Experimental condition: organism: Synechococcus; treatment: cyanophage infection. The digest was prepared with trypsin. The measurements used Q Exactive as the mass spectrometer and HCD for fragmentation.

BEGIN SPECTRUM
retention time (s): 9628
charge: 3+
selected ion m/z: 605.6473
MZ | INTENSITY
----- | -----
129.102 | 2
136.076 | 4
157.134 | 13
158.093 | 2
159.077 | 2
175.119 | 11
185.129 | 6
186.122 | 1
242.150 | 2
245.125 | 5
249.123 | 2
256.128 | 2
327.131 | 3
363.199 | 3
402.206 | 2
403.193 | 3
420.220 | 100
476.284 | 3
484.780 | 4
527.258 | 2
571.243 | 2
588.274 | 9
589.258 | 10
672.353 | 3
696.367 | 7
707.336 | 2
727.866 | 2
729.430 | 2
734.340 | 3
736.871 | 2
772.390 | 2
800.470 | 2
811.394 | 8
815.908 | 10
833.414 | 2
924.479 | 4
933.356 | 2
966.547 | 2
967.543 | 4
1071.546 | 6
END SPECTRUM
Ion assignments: 136.076 is immonium Y, 157.134 is a2, 158.093 is y1-NH3, 175.119 is y1, 185.129 is b2, 363.199 is y3, 476.284 is y4, 672.353 is y11 2+, 696.367 is y6, 727.866 is y12-H2O 2+, 736.871 is y12 2+, 772.390 is y13 2+, 811.394 is y7, 815.908 is y14 2+, 924.479 is y8, 1071.546 is y9
Putative peptide: ALSAESK(cam)FIDGYLSTR
Assignment confidence: 70%
Lower-ranked matches: another sequence or form 30%